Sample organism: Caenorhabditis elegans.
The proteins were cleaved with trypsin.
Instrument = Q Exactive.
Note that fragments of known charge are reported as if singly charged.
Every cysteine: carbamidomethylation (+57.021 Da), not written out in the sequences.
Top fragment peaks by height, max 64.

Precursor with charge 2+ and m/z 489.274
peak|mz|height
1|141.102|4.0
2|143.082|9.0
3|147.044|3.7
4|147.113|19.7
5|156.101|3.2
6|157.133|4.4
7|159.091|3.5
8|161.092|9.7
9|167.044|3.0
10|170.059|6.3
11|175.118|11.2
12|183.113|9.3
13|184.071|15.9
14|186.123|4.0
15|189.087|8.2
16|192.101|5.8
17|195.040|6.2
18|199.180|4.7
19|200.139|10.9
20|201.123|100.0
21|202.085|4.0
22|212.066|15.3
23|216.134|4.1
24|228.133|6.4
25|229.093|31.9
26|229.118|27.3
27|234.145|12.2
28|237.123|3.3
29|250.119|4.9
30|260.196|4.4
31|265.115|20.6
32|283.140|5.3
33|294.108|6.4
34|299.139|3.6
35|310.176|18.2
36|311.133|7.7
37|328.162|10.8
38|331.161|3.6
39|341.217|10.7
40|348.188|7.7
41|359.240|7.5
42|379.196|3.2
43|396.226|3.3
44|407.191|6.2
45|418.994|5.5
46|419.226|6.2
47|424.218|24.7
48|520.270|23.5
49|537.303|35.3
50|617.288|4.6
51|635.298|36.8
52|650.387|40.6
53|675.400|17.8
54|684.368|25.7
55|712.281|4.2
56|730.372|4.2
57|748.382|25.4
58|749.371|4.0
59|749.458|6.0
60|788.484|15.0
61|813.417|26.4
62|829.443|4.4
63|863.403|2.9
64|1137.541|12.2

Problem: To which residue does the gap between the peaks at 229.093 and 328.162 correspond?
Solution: The two peaks differ by 99.069; this matches valine (V), residue mass 99.068.

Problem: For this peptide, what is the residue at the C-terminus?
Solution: K (lysine).

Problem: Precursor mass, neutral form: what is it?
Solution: It is 976.533 Da, since (m/z − 1.00728) × 2 gives that value.

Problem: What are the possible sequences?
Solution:
- NNVLINYK 99%

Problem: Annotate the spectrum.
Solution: y1 = 147.113; y2 = 310.176; y3 = 424.218; y4 = 537.303; y5 = 650.387; y6 = 749.458; b2 = 229.093; b3 = 328.162; y3-17 = 407.191; b2-17 = 212.066; b3-17 = 311.133; b7-18 = 813.417; int(LIN) = 341.217

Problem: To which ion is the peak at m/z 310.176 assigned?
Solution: mz=310.176; ion=y2; description=the last 2 residues (YK), charge 1+